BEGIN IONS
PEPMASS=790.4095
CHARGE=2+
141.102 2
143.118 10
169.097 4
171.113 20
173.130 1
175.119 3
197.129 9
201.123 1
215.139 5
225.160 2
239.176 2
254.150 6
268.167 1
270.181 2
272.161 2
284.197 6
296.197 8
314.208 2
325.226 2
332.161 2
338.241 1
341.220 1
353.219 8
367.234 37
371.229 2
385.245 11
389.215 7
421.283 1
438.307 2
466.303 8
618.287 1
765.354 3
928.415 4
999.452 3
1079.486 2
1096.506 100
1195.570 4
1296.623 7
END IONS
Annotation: {"141.102": "PA-CO internal", "143.118": "a(2)", "169.097": "PA internal", "171.113": "b(2)", "173.130": "TV-CO internal", "175.119": "y(1)", "197.129": "VP internal", "201.123": "TV internal", "215.139": "IT internal", "268.167": "VPA internal", "284.197": "b(3)", "296.197": "VIT-H2O internal", "314.208": "VIT internal", "332.161": "PAY internal", "367.234": "b(4)-H2O", "385.245": "b(4)", "389.215": "y(3)", "466.303": "b(5)-H2O", "618.287": "y(5)", "765.354": "y(6)", "928.415": "y(7)", "999.452": "y(8)", "1079.486": "y(9)-NH3", "1096.506": "y(9)", "1195.570": "y(10)", "1296.623": "y(11)"}
Assignment: AVITVPAYFNDAE[+14.0157]R
Certainty: 0.85
Calculated mass: 1578.8042 Da; Mass error: +0.2 ppm; Bonds covered: 10 of 13; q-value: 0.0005; Source protein: Chaperone protein DnaK (dnaK, P17820); Position in protein: 112-125; Taxon: Bacillus subtilis; Neutral mass: 1578.804 Da; Order not shown by the fragments: A1-V2, N10-D11, A12-E13

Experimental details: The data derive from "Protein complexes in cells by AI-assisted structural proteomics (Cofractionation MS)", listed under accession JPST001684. Source species: Bacillus subtilis subsp. subtilis str. 168. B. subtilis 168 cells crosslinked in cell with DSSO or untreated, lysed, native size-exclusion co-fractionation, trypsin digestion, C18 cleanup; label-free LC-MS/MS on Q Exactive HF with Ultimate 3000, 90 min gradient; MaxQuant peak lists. Sample details: strain: 168. Enzyme used for proteolysis: trypsin.